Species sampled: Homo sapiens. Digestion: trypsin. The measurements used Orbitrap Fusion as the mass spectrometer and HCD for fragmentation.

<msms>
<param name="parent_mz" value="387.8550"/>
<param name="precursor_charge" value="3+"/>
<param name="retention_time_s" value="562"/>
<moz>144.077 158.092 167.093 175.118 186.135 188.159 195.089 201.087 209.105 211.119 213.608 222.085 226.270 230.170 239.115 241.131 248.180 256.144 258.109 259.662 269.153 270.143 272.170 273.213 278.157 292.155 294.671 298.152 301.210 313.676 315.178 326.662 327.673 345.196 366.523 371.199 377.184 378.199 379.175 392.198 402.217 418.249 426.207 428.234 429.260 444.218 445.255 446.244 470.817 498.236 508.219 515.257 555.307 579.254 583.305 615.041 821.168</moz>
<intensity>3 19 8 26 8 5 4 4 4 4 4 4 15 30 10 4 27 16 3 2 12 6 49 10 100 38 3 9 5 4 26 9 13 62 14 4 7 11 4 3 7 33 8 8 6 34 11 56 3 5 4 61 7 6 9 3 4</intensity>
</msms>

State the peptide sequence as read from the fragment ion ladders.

With a charge of 3+, the precursor at m/z 387.8550 amounts to 1160.543 Da as a neutral molecule.

y ions, from the C-terminus, starting at water plus a proton (19.018):
y1 175.118: +156.100 = R
y3 379.175: +204.057 = a gap that may be G + M(+15.99) (this step gives no order)
y4 508.219: +129.044 = E
y5 579.254: +71.035 = A
The whole peptide (MH+) lies 582.30 above the last y ion, matching an unassigned stretch

The b-ion series, read from the N-terminus, with a start of 1.007 (one proton):
b1 345.196: +344.189 = D with the terminal +229.16
b2 446.244: +101.048 = T
b3 583.305: +137.061 = H

What the steps support is (tmt)-DTHAE(204.057 Da)R; they leave the rest open.

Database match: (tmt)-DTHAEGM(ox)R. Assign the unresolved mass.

Gap 204.057 -> GM(ox) (204.057)
Total: 1160.545 Da calculated, 1160.543 Da from the precursor.

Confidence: 0.99
Identified fragments: 345.20 = b1, 515.26 = y5-CH4SO, 446.24 = b2, 292.16 = b3²⁺, 444.22 = y4-CH4SO, 418.25 = a2, 230.17 = intact tag, 315.18 = y3-CH4SO, 175.12 = y1, 158.09 = y1-NH3, 366.52 = parent-CH4SO³⁺, 327.67 = b4²⁺, 583.31 = b3, 428.23 = b2-H2O, 555.31 = a3, 579.25 = y5, 379.18 = y3, 508.22 = y4, 258.11 = internal AEG, 392.20 = b5²⁺